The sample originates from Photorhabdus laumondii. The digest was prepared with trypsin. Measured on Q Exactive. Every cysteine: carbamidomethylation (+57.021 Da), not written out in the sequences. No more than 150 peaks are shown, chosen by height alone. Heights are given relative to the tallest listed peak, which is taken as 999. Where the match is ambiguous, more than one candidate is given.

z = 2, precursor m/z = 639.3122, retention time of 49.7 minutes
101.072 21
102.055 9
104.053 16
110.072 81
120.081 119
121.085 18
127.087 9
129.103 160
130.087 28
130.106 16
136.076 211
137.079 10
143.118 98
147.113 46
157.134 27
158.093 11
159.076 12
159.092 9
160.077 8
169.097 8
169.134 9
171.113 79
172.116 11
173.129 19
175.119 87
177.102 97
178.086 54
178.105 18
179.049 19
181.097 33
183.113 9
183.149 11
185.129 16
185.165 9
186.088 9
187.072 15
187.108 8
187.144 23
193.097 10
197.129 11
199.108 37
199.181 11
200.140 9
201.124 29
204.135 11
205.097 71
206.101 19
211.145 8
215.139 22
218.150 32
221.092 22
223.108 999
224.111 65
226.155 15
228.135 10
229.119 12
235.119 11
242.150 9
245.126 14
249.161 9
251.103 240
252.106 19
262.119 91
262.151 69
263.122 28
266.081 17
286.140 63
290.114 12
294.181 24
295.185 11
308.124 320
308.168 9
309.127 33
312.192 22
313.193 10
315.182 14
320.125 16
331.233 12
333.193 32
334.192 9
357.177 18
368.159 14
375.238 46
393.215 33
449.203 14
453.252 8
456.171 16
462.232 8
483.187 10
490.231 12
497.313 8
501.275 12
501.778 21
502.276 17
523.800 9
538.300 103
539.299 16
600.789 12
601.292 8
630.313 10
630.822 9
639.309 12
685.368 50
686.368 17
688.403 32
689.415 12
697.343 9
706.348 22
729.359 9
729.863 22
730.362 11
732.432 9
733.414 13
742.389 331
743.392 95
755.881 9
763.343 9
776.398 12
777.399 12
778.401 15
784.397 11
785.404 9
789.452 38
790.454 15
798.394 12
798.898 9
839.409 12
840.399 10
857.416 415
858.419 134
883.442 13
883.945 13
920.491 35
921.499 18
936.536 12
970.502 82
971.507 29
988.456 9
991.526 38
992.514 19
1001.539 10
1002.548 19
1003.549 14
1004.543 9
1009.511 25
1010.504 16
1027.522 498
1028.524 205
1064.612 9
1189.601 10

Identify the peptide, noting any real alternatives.
SYGLDGFYISR (confidence 99%)

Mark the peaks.
m/z 223.11: a2
m/z 1027.52: y9
m/z 857.42: y7
m/z 742.39: y6
m/z 308.12: b3
m/z 251.10: b2
m/z 136.08: Imm-Y
m/z 1028.52: y9 isotope
m/z 858.42: y7 isotope
m/z 120.08: Imm-F
m/z 538.30: y4
m/z 143.12: int(GL-CO)
m/z 177.10: int(GF-CO)
m/z 743.39: y6 isotope
m/z 175.12: y1
m/z 970.50: y8
m/z 171.11: int(GL)
m/z 205.10: int(GF)
m/z 262.15: y2
m/z 224.11: a2 isotope
m/z 286.14: int(GLD)
m/z 685.37: y5
m/z 375.24: y3
m/z 309.13: b3 isotope
m/z 971.51: y8 isotope
m/z 201.12: int(IS)
m/z 1009.51: y9-H2O
m/z 221.09: int(YG)
m/z 252.11: b2 isotope
m/z 173.13: int(IS-CO)
m/z 206.10: int(GF) isotope
m/z 178.11: int(GF-CO) isotope
m/z 121.09: Imm-F isotope
m/z 686.37: y5 isotope
m/z 320.13: int(DGF)
m/z 539.30: y4 isotope
m/z 1010.50: y9-H2O isotope
m/z 449.20: int(YGLD)
m/z 368.16: int(GFY)
m/z 245.13: y2-NH3
m/z 639.31: precursor++
m/z 290.11: b3-H2O
m/z 229.12: int(LD)
m/z 839.41: y7-H2O
m/z 158.09: y1-NH3
m/z 172.12: int(GL) isotope
m/z 840.40: y7-H2O isotope
m/z 483.19: int(DGFY)
m/z 630.31: precursor-H2O++
m/z 193.10: int(YG-CO)
m/z 137.08: Imm-Y isotope
m/z 183.11: int(IS-H2O)
m/z 630.82: precursor-H2O++ isotope

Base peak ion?
The peak at m/z 223.108 is a2: the first 2 residues (SY), charge 1+, minus CO.

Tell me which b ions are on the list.
b2 and b3.